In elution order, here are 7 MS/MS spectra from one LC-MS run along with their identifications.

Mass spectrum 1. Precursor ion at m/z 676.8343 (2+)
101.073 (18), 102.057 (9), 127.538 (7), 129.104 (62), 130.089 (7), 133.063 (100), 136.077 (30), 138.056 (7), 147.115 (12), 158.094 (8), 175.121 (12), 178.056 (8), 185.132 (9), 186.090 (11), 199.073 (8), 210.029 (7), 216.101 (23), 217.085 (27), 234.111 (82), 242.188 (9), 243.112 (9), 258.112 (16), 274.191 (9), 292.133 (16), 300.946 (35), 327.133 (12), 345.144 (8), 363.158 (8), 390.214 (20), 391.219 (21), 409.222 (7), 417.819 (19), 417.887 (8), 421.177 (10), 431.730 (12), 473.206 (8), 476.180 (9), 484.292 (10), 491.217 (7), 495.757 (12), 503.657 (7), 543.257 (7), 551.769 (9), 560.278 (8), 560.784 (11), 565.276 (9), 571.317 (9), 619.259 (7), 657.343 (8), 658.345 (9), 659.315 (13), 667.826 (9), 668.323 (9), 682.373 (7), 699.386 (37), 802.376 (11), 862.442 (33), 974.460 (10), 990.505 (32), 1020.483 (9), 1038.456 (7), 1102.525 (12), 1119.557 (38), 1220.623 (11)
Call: KLGANSQYQETN
Probability correct: 0.99
Other contenders: none found
Error: +12.7 ppm; Stretches of unproven order: K1-L2, G3-N5
What each peak is:
  133.063 y1
  234.111 y2
  363.158 y3
  491.217 y4
  242.188 b2
  484.292 b5
  571.317 b6
  699.386 b7
  862.442 b8
  431.730 b8 2+
  990.505 b9
  495.757 b9 2+
  1119.557 b10
  560.278 b10 2+
  1220.623 b11
  216.101 y2-H2O
  217.085 y2-NH3
  345.144 y3-H2O
  473.206 y4-H2O
  1102.525 b10-NH3
  551.769 b10-NH3 2+
  667.826 parent-H2O 2+
  668.323 parent-NH3 2+
  158.094 internal AN-CO
  186.090 internal AN
  243.112 internal GAN
  258.112 internal QE
  292.133 internal QY
  421.177 internal YQE
  101.073 Q immonium
  102.057 E immonium
  136.077 Y immonium

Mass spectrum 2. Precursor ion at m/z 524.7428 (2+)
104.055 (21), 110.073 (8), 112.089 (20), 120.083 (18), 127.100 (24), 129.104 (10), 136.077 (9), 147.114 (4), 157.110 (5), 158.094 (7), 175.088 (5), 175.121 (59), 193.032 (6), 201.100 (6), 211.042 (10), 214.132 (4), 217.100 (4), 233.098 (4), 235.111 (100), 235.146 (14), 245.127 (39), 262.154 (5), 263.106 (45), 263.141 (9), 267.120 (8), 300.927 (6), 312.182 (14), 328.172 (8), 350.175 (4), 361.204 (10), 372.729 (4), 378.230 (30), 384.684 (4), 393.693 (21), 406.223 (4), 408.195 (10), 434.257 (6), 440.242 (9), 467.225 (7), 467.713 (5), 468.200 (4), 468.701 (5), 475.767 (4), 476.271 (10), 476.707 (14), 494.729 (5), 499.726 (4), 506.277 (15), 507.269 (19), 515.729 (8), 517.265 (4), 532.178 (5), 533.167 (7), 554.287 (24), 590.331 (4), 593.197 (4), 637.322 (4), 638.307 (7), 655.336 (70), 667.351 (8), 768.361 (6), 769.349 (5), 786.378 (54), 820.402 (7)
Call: DFMTNQHR
Probability correct: 0.99
Other contenders: none found
Error: +14.7 ppm; Stretches of unproven order: none
What each peak is:
  175.121 y1
  312.182 y2
  440.242 y3
  554.287 y4
  655.336 y5
  328.172 y5 2+
  786.378 y6
  393.693 y6 2+
  467.225 y7 2+
  263.106 b2
  157.110 y1-H2O
  158.094 y1-NH3
  637.322 y5-H2O
  638.307 y5-NH3
  768.361 y6-H2O
  769.349 y6-NH3
  384.684 y6-H2O 2+
  235.111 a2
  233.098 internal MT
  104.055 M immonium
  110.073 H immonium
  112.089 R-NH3 immonium
  120.083 F immonium

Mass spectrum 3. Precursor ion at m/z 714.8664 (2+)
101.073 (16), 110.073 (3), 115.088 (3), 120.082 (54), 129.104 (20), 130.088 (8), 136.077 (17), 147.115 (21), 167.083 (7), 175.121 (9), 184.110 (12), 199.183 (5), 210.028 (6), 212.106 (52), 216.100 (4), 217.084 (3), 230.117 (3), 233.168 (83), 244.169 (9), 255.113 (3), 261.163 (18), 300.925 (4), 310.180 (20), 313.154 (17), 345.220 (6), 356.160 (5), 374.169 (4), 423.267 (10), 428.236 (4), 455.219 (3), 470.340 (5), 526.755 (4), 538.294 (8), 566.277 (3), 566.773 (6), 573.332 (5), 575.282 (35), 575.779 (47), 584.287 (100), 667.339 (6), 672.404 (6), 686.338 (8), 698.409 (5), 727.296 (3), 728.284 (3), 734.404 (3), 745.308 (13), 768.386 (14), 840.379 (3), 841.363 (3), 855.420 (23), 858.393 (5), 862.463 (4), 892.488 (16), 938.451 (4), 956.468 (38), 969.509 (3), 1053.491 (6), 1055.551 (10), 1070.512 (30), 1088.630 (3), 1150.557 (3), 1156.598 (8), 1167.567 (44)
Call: GSQTYGYVLDTPK
Probability correct: 0.90
Other contenders: none found
Error: +17.5 ppm; Stretches of unproven order: S2-Q3, G6-Y7, L9-D10
What each peak is:
  147.115 y1
  244.169 y2
  345.220 y3
  573.332 y5
  672.404 y6
  892.488 y8
  1055.551 y9
  1156.598 y10
  686.338 y12 2+
  374.169 b4
  129.104 y1-H2O
  130.088 y1-NH3
  255.113 b3-H2O
  356.160 b4-H2O
  1167.567 b11-H2O
  101.073 Q immonium
  136.077 Y immonium
Apparently also in the isolation window: FLPNTSTEDIYK, charge 2, m/z 714.37; its peaks: b2 261.163, y2 310.180, y3 423.267, y4 538.294, y5 667.339, y6 768.386, y7 855.420, y8 956.468, y9 1070.512

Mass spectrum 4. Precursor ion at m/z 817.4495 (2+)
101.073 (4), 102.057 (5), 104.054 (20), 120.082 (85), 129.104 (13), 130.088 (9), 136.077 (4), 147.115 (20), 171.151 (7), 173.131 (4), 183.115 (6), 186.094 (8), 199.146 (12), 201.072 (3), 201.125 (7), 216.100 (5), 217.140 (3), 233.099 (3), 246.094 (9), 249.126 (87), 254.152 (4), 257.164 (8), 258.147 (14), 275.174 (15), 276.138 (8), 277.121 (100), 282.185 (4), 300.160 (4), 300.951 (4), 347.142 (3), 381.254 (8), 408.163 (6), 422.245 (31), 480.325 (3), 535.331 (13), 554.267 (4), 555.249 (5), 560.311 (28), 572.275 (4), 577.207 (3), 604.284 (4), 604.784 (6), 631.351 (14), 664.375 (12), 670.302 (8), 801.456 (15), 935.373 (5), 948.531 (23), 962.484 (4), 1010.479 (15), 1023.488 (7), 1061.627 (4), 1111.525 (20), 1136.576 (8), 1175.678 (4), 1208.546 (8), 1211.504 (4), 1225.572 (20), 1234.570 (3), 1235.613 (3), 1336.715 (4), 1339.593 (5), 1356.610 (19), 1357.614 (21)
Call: LSAGENIFGLAPTGTGK selected as M+1
Probability correct: 0.90
Other contenders: none found
Stretches of unproven order: L1-S2, A3-N6, G9-L10, P12-G16
What each peak is:
  147.115 y1
  560.311 y6
  631.351 y7
  801.456 y9
  948.531 y10
  201.125 b2
  572.275 b6
  129.104 y1-H2O
  130.088 y1-NH3
  183.115 b2-H2O
  254.152 b3-H2O
  554.267 b6-H2O
  555.249 b6-NH3
  173.131 a2
  216.100 internal SAG
  282.185 internal LAP
  102.057 E immonium
  120.082 F immonium

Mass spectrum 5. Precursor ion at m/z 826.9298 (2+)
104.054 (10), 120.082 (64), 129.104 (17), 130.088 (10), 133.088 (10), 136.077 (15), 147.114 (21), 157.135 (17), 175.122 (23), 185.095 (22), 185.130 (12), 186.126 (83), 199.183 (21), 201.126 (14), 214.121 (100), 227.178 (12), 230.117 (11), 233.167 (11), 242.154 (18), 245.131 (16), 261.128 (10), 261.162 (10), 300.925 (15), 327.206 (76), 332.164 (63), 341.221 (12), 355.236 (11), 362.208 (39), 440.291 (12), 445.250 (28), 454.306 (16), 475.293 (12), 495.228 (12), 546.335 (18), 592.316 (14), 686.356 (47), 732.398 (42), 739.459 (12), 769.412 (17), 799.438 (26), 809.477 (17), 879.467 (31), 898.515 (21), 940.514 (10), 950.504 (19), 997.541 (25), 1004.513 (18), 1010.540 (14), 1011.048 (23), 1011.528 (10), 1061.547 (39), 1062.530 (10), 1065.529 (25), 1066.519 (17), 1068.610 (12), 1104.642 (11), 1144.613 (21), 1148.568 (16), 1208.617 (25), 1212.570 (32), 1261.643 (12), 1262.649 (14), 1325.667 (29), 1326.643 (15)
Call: SPFLFGPALEVNSM[+15.9949]K
Probability correct: 0.90
Other contenders: none found
Error: +10.3 ppm; Stretches of unproven order: S1-P2, P7-V11, N12-M14
What each peak is:
  147.114 y1
  495.228 y4
  1004.513 y9
  1061.547 y10
  1208.617 y11
  185.095 b2
  332.164 b3
  445.250 b4
  592.316 b5
  129.104 y1-H2O
  130.088 y1-NH3
  940.514 y9-CH4SO
  997.541 y10-CH4SO
  1144.613 y11-CH4SO
  799.438 b8-H2O
  104.054 M immonium
  120.082 F immonium
Apparently also in the isolation window: NVLLM[+15.9949]DAFGEALSQK, charge 2, m/z 826.42; its peaks: b2 214.121, b3 327.206, y3 362.208, b4 440.291, y4 475.293, y5 546.335, y7 732.398, y8 879.467, y9 950.504, y10 1065.529, y11 1212.570

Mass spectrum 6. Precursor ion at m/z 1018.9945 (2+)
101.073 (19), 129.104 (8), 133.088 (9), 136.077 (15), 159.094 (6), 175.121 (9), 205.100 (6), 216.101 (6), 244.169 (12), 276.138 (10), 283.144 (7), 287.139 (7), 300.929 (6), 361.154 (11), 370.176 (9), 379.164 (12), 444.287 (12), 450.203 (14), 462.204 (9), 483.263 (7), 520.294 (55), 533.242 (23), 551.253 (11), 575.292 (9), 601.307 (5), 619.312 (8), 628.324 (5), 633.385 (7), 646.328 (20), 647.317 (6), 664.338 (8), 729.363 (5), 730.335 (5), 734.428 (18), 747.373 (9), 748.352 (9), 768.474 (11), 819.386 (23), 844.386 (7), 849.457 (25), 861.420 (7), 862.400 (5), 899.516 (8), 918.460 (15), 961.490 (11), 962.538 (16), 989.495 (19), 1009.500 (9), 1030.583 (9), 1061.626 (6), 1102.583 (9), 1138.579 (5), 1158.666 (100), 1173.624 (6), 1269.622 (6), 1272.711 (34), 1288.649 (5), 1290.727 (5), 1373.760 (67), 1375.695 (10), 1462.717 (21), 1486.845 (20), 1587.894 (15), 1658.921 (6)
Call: GFAADISSDALAVAEMNAQR
Probability correct: 0.90
Other contenders: none found
Error: +5.5 ppm; Stretches of unproven order: G1-F2, A4-D5, M16-Q19
What each peak is:
  175.121 y1
  619.312 y5
  748.352 y6
  819.386 y7
  918.460 y8
  989.495 y9
  1102.583 y10
  1173.624 y11
  1288.649 y12
  1375.695 y13
  1462.717 y14
  205.100 b2
  276.138 b3
  462.204 b5
  575.292 b6
  730.335 y6-H2O
  101.073 Q immonium
Apparently also in the isolation window: YSQATITNPVIDTLPFTR, charge 2, m/z 1019.05; its peaks: b3 379.164, b4 450.203, y4 520.294, b5 551.253, y5 633.385, b6 664.338, y6 734.428, y7 849.457, y8 962.538, y10 1158.666, y11 1272.711, y12 1373.760, y13 1486.845, y14 1587.894

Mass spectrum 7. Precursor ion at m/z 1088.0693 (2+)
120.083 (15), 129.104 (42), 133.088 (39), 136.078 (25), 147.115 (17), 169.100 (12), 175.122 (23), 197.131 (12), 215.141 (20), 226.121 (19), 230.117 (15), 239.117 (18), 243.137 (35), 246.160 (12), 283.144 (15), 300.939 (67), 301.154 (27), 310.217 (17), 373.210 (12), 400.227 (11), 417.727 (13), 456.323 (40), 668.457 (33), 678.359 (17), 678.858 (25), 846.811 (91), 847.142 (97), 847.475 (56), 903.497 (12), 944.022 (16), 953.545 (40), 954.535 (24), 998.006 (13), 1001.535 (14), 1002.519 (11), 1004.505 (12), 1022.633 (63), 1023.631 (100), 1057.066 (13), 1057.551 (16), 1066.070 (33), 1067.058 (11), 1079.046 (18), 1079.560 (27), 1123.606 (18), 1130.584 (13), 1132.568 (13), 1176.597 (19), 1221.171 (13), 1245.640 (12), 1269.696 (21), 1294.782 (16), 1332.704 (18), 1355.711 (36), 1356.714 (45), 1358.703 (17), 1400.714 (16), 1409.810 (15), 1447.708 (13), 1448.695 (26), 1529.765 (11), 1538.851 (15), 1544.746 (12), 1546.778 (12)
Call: STLAIEEWIQGNGVSELSNK
Probability correct: 0.90
Other contenders: none found
Error: +17.7 ppm; Stretches of unproven order: S1-A4, I5-W8, G11-N19
What each peak is:
  147.115 y1
  1004.505 y10
  1132.568 y11
  1245.640 y12
  373.210 b4
  129.104 y1-H2O
  1079.046 parent-H2O 2+

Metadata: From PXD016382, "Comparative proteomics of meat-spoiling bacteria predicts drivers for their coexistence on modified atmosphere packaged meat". Recorded for this sample: material: bacterial cells; medium: meat simulation medium; time: exponential growth phase. The digest was prepared with trypsin. For these measurements the instrument was Q Exactive HF-X and fragmentation was done by HCD.